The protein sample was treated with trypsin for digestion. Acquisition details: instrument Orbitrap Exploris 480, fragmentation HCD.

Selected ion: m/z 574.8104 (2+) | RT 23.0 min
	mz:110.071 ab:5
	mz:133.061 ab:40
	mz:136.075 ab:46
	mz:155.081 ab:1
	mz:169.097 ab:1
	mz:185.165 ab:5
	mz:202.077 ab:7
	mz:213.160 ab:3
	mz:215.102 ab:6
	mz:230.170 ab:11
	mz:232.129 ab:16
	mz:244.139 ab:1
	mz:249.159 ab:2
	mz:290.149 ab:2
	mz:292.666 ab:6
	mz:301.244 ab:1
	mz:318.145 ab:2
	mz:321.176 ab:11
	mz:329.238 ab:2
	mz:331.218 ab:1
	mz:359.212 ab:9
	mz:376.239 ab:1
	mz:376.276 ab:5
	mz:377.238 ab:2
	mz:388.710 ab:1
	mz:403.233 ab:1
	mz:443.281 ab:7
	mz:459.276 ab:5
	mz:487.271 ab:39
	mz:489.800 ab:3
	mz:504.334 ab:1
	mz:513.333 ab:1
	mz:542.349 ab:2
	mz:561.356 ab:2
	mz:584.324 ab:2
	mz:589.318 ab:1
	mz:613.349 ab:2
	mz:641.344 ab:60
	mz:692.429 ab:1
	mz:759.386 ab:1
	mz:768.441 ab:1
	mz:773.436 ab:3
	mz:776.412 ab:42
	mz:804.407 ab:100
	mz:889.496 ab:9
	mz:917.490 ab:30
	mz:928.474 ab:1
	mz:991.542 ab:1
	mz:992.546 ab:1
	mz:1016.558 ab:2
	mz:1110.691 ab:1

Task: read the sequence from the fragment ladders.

The precursor at m/z 574.8104, charge 2+, has a neutral mass of 1147.606 Da.

b series (read from the N-terminus; start 1.007, a proton):
b1 359.212: +358.205 = E with the terminal +229.16
b2 487.271: +128.059 = Q
b3 584.324: +97.053 = P
b4 641.344: +57.020 = G
b5 804.407: +163.063 = Y
b6 917.490: +113.083 = L/I
b7 1016.558: +99.068 = V
Delta (MH+ - H2O - last b): 114.04 = N

Peptide matched to the spectrum: (tmt)-EQPGYIVN, computed mass 1147.608 Da. The masses do not tell L from I, so that choice is not read from the ladders.

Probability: 99%
Fragment ions:
133.061 → y1+
136.075 → immonium Y
155.081 → PG internal
185.165 → IV-CO internal
213.160 → IV internal
215.102 → y2-NH3+
230.170 → cleaved tag
232.129 → y2+
318.145 → PGY internal
331.218 → a1+
359.212 → b1+
459.276 → a2+
487.271 → b2+
584.324 → b3+
613.349 → a4+
641.344 → b4+
776.412 → a5+
804.407 → b5+
889.496 → a6+
917.490 → b6+
1016.558 → b7+